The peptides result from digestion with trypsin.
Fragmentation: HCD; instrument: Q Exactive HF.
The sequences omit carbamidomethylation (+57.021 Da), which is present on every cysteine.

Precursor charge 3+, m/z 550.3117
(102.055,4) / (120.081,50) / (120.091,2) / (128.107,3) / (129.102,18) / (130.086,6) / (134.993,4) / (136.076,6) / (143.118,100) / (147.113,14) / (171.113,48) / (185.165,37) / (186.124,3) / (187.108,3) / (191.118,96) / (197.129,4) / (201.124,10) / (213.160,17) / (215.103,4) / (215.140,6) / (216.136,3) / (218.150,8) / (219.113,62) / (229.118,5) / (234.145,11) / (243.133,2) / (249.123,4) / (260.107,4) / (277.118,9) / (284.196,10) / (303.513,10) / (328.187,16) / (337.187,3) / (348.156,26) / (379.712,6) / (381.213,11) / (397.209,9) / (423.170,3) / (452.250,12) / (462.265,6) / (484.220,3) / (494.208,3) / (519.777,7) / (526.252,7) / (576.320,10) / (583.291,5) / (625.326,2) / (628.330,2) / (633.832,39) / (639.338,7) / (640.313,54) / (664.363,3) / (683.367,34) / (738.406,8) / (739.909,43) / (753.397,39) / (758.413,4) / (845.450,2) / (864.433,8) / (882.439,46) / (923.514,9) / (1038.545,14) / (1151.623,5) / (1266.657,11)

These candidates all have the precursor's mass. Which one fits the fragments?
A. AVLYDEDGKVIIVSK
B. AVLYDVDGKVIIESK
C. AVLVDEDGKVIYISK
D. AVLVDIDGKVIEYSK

Option D. b and y ions matched in the spectrum: 6 for A, 6 for B, 10 for C and 18 for D.

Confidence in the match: confident
Annotation:
143.118 → a2+
171.113 → b2+
739.909 → y13++
633.832 → y11++
185.165 → int VL-CO
683.367 → y12++
129.102 → y1-H2O+
213.160 → int VL
328.187 → int LVD
147.113 → y1+
1038.545 → y9+
234.145 → y2+
1266.657 → y11+
201.124 → int DI-CO
576.320 → y10++
284.196 → b3+
923.514 → y8+
397.209 → y3+
738.406 → y6+
639.338 → y5+
526.252 → y4+
519.777 → y9++
136.076 → immonium Y
130.086 → y1-NH3+
215.140 → int IE-CO
462.265 → y8++
1151.623 → y10+
229.118 → int DI
102.055 → immonium E
215.103 → int VD
216.136 → y2-H2O+
186.124 → int GK
187.108 → int VD-CO
243.133 → int IE
Further peaks fit a co-eluting peptide: AFEIGMAYAK [z=2] - y2+ 218.150, b2+ 219.113, b3+ 348.156, y3+ 381.213, y4+ 452.250, y5+ 583.291, y6+ 640.313, y7+ 753.397, y8+ 882.439